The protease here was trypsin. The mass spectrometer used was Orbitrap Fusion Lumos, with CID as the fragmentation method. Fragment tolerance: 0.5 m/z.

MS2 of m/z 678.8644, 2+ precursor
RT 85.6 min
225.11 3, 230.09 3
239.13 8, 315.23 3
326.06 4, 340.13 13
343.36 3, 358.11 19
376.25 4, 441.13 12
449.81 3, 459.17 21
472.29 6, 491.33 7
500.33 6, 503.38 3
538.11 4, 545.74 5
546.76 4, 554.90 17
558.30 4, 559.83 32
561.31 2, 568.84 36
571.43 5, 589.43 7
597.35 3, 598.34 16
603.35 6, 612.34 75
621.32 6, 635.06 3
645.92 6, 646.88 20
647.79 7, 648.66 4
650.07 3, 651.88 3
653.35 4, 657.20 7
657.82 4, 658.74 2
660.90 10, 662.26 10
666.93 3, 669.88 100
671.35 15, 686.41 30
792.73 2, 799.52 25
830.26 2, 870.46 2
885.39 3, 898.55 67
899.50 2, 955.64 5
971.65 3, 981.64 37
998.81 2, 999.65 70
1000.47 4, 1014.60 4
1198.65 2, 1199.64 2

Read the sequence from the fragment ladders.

The precursor ion at m/z 678.8644 carries charge 2+, so its neutral mass is 1355.714 Da.

y series, C-terminal residue first, counted from water plus a proton (19.018):
y ion 358.11: +339.09 = unidentified residues
y ion 459.17: +101.06 = T
y ion 558.30: +99.13 = V
y ion 671.35: +113.05 = L/I
y ion 885.39: +214.04 = possibly D + V, or L/I + T
y ion 1014.60: +129.21 = E
From the end of the y ladder to the whole peptide (MH+): 342.12 = L/I with the terminal +229.16

b ions, from the N-terminus, starting at a proton (1.007):
b1 343.36: +342.35 = L/I with the terminal +229.16
b2 472.29: +128.93 = E
b3 571.43: +99.14 = V
b4 686.41: +114.98 = D
b5 799.52: +113.11 = L/I
b6 898.55: +99.03 = V
b7 999.65: +101.10 = T
Mass difference, last b ion to MH+ minus H2O: 339.06 = unidentified residues

The steps fix [TMT6plex]-LEVDLVT(339.09 Da), where a mass stands for residues that they leave open. Any L could be I.

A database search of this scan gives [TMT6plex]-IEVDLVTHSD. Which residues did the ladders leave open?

339.09 = HSD (calculated 339.118)
Calculated mass 1355.714 Da; observed 1355.714 Da.

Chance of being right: 0.99
Interpreted peaks: a1 = 315.23, y3-18 = 340.13, b1 = 343.36, y3 = 358.11, y4-18 = 441.13, y4 = 459.17, b2 = 472.29, y5 = 558.30, b8^2+ = 568.84, b3 = 571.43, b9^2+ = 612.34, y6-18 = 653.35, precursor-18^2+ = 669.88, y6 = 671.35, b4 = 686.41, b5 = 799.52, y8 = 885.39, b6 = 898.55, b6 M+1 = 899.50, a7 = 971.65, b7-18 = 981.64, b7 = 999.65, b7 M+1 = 1000.47, y9 = 1014.60